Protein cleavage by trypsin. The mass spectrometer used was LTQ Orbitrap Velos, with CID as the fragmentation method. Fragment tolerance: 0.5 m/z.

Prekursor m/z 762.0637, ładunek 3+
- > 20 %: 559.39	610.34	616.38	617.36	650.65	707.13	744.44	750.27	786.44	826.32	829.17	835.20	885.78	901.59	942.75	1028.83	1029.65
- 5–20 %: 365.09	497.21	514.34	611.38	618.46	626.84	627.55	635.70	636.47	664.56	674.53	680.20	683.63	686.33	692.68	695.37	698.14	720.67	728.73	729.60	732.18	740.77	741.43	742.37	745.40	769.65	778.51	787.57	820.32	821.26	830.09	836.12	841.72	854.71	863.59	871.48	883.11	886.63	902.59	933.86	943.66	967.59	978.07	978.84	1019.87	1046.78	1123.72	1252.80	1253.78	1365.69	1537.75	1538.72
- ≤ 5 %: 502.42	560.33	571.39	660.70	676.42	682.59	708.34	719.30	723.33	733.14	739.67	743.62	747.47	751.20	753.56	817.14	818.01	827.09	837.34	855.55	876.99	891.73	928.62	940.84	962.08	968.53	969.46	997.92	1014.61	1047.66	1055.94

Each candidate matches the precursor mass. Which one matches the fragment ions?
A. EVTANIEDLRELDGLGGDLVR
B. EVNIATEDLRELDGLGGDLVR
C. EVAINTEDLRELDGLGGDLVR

(A)
Matching the b and y ions to the spectrum gives 24 for A, 21 for B and 21 for C.

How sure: 99%
Annotated peaks:
y4	502.42
y5	559.39
y5 iso1	560.33
b10^2+	571.39
b6-H2O	610.34
y6	616.38
y6 iso1	617.36
y12^2+	650.65
b12-H2O^2+	683.63
y19^3+	686.33
b12^2+	692.68
y13^2+	707.13
y7	729.60
b13^2+	750.27
b14^2+	778.51
y8	786.44
y8 iso1	787.57
y15-H2O^2+ or y15-NH3^2+	820.32
b15-H2O^2+ or b15-NH3^2+	826.32
y15^2+	829.17
b15^2+	835.20
b16-H2O^2+	854.71
b16^2+	863.59
y16^2+	885.78
y9	901.59
y9 iso1	902.59
y17^2+	942.75
b9-H2O	967.59
y18^2+	978.07
y10	1014.61
y19^2+	1028.83
b14-H2O	1537.75
b14-H2O iso1	1538.72